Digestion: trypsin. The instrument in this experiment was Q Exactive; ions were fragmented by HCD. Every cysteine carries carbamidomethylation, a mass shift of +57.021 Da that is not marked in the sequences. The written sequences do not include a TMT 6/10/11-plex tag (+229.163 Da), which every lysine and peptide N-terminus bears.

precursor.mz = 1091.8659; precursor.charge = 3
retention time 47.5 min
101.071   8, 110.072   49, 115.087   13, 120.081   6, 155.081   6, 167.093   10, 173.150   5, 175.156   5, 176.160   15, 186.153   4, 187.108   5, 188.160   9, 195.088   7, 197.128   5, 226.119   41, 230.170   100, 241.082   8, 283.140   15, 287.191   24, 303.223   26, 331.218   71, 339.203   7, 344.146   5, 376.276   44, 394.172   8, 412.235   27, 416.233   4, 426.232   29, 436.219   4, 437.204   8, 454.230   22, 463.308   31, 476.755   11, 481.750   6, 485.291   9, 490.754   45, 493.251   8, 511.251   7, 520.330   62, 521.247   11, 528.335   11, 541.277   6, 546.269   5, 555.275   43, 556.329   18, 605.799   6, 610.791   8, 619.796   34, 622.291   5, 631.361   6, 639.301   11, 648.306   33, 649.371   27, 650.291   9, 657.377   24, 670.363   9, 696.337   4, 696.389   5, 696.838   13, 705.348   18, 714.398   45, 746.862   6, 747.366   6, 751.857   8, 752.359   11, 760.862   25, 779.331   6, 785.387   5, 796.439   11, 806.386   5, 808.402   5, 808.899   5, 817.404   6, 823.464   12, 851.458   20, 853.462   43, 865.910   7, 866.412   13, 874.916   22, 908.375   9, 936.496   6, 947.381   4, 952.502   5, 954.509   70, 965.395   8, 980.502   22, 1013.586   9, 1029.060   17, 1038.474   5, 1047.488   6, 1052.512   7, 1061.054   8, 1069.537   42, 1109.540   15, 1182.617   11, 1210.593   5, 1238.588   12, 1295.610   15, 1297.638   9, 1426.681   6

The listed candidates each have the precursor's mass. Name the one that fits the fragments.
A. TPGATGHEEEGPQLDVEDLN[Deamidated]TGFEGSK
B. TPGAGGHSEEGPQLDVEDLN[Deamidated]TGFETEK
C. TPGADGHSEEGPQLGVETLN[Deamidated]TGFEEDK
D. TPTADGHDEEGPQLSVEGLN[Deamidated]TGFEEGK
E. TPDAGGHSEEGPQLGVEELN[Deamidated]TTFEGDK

A fits best. Matched ions (b and y): 30 for A, 6 for B, 5 for C, 2 for D and 3 for E.

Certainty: 99%
Assignments:
m/z 101.071: immonium Q
m/z 110.072: immonium H
m/z 120.081: immonium F
m/z 155.081: int. PG
m/z 167.093: int. GH-CO
m/z 195.088: int. GH
m/z 226.119: int. PQ
m/z 230.170: cleaved tag
m/z 283.140: int. GPQ
m/z 303.223: a1
m/z 331.218: b1
m/z 339.203: int. PQL
m/z 344.146: int. DVE
m/z 376.276: y1
m/z 426.232: b7(2+)
m/z 454.230: int. PQLD
m/z 463.308: y2
m/z 481.750: b8-H2O(2+)
m/z 485.291: b3
m/z 490.754: b8(2+)
m/z 520.330: y3
m/z 521.247: int. PGATGH
m/z 528.335: a4
m/z 546.269: b9-H2O(2+)
m/z 555.275: b9(2+)
m/z 556.329: b4
m/z 610.791: b10-H2O(2+)
m/z 619.796: b10(2+)
m/z 631.361: y4-H2O
m/z 639.301: b11-H2O(2+)
m/z 648.306: b11(2+)
m/z 649.371: y4
m/z 657.377: b5
m/z 696.389: b6-H2O
m/z 696.838: b12(2+)
m/z 714.398: b6
m/z 751.857: b13-H2O(2+)
m/z 752.359: b13-H2O(2+) iso1
m/z 760.862: b13(2+)
m/z 796.439: y5
m/z 808.402: b14-H2O(2+)
m/z 808.899: b14-NH3(2+)
m/z 817.404: b14(2+)
m/z 823.464: a7
m/z 851.458: b7
m/z 853.462: y6
m/z 865.910: b15-H2O(2+)
m/z 866.412: b15-NH3(2+)
m/z 874.916: b15(2+)
m/z 936.496: y7-H2O
m/z 952.502: a8
m/z 954.509: y7
m/z 980.502: b8
m/z 1052.512: y8-NH3
m/z 1069.537: y8
m/z 1109.540: b9
m/z 1182.617: y9
m/z 1210.593: a10
m/z 1238.588: b10
m/z 1295.610: b11
m/z 1297.638: y10
m/z 1426.681: y11